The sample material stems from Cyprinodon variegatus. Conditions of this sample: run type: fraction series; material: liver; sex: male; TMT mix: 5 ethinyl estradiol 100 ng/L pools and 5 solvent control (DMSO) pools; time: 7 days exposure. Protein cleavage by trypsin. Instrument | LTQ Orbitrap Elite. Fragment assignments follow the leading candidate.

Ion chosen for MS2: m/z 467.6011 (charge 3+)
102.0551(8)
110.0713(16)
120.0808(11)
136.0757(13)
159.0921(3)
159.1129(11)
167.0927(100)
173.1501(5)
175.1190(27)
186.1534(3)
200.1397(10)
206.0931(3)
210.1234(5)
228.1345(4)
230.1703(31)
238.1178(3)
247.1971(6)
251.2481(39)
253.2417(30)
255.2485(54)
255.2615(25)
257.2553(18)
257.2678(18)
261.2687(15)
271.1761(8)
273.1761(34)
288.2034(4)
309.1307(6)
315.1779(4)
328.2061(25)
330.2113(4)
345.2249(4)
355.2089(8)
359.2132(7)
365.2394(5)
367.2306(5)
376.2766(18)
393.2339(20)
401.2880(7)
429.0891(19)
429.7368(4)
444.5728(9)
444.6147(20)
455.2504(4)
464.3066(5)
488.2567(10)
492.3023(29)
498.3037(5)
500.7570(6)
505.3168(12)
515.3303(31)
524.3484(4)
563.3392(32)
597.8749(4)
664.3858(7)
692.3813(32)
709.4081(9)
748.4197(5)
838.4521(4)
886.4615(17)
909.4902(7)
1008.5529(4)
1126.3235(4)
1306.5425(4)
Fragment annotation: y1 +R at 175.12 | y2 +I at 288.20 | y3 +L at 401.29 | y4 +N at 515.33 | y5 +H[+57.0215] at 709.41 | y5 2+ at 355.21 | y6 +E at 838.45 | y7 +A at 909.49 | y7 2+ at 455.25 | y8 +V at 1008.55 | b1 +[+229.1629]-Y at 393.23 | b2 +V at 492.30 | b3 +A at 563.34 | b4 +E at 692.38 | b5 +H[+57.0215] at 886.46 | b6 2+ +N at 500.76 | y2-NH3 at 271.18 | y4-NH3 at 498.30 | a1 at 365.24 | a2 at 464.31 | a4 at 664.39 | imm(E) at 102.06 | imm(H) at 110.07 | imm(Y) at 136.08 | cleaved tag at 230.17
Best match: [+229.1629]-YVAEH[+57.0215]NLIR (confidence 90%)
Modified residues: a TMT 6/10/11-plex tag on the N-terminus and carbamidomethylation on H5 | Molecular formula: C60[13C]4H102N17[15N]O17 | Explained intensity: 38% | Cleavages seen: 8 of 8 | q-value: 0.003 | From protein: protein-glutamine gamma-glutamyltransferase (A0A3Q2CZ39) | Residues: 548-556 | Organism: Cyprinodon variegatus | Order taken from the database: none